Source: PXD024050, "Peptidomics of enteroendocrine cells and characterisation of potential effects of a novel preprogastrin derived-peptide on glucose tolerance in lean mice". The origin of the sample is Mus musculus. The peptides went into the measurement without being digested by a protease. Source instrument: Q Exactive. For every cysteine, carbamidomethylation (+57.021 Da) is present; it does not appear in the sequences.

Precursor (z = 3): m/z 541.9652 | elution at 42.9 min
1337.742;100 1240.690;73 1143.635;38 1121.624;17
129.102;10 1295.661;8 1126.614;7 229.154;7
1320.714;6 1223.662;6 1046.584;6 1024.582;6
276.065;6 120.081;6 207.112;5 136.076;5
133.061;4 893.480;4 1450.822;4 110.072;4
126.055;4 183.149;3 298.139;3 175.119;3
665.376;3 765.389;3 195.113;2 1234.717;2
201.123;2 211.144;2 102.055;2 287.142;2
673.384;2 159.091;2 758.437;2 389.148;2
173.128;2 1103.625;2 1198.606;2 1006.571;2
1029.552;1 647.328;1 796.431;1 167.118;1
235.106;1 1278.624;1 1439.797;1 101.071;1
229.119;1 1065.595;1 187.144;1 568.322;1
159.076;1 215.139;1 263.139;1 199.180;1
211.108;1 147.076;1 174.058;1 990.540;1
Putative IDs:
1. [Acetyl]-MLPPPPRQPPPQAR (99%)
PTMs: acetylation on the N-terminus
Mass error: +1.4 ppm
Matched intensity: 68%
Backbone bonds with an ion: 8 of 13
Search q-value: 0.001
From protein: MARVEL domain-containing protein 1 (Marveld1, Q7TQJ1)
Organism: Mus musculus
Stretches of unproven order: P6-Q8, P10-A13
Marked peaks: {"imm(Q)": 101.071, "PP-CO internal": 167.118, "b1": 174.058, "y1": 175.119, "LP-CO internal": 183.149, "PP internal": 195.113, "LP internal": 211.144, "b2": 287.142, "y5": 568.322, "y6": 665.376, "y9-NH3": 1029.552, "y9": 1046.584, "y10-NH3": 1126.614, "y10": 1143.635, "y11-NH3": 1223.662, "y11": 1240.690, "y12-NH3": 1320.714, "y12": 1337.742, "y13": 1450.822}